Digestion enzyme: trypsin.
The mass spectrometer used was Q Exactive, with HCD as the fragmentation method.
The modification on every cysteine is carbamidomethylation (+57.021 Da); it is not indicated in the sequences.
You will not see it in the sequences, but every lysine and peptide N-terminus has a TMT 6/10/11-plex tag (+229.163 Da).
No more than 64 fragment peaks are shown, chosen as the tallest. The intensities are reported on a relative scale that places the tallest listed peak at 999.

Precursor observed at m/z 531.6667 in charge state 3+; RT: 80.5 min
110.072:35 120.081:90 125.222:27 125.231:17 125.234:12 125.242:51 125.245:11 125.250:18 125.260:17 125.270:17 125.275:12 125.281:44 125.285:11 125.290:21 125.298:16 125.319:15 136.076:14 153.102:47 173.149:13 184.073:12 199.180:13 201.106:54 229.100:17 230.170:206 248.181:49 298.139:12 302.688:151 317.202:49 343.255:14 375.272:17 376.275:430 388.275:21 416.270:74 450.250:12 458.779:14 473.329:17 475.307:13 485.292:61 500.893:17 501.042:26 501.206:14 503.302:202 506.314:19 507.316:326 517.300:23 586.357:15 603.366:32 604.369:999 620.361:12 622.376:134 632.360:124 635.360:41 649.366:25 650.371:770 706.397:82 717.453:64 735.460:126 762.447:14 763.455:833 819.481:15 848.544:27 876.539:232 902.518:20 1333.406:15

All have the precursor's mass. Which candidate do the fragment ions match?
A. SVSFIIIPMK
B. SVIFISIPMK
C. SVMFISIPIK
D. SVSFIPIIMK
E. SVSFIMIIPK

A, i.e. SVSFIIIPMK. Ion matches (b and y): 11 for A, 8 for B, 3 for C, 7 for D and 7 for E.

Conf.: very high, 99%
Assigned peaks: 120.081: imm F, 201.106: internal-PM-CO, 229.100: internal-PM, 230.170: cleaved tag, 302.688: y3(2+), 317.202: b1, 376.275: y1, 388.275: a2, 416.270: b2, 475.307: a3, 485.292: b3-H2O, 503.302: b3, 507.316: y2, 586.357: y3-H2O, 604.369: y3, 622.376: a4, 632.360: b4-H2O, 650.371: b4, 717.453: y4, 735.460: a5, 763.455: b5, 848.544: a6, 876.539: b6